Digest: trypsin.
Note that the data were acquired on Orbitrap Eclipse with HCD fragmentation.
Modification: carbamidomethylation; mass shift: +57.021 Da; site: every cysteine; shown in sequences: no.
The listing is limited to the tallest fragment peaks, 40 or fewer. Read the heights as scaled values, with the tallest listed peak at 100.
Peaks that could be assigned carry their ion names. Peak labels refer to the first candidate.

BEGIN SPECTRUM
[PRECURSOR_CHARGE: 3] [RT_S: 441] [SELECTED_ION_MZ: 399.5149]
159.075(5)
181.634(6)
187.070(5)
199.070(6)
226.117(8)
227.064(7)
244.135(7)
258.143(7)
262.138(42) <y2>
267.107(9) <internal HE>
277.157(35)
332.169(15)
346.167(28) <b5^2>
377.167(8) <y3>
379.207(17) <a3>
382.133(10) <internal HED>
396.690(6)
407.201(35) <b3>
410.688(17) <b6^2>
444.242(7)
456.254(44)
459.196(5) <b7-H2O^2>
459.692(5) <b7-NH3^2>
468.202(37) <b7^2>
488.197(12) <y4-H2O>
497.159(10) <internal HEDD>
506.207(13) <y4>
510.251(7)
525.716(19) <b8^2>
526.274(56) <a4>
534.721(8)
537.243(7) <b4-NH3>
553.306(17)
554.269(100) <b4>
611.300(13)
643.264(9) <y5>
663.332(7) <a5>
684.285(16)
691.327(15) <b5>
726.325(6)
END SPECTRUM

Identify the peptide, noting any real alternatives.
RSYFHEDDK, probability 0.99

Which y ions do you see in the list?
y2, y3, y4 and y5.

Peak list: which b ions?
b3, b4, b5, b6, b7 and b8.

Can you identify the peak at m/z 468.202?
The peak at m/z 468.202 is the ion b7^2, which here means the first 7 residues (RSYFHED), charge 2+.

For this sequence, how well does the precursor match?
Against the calculated m/z of 399.5159, the error is -2.4 ppm.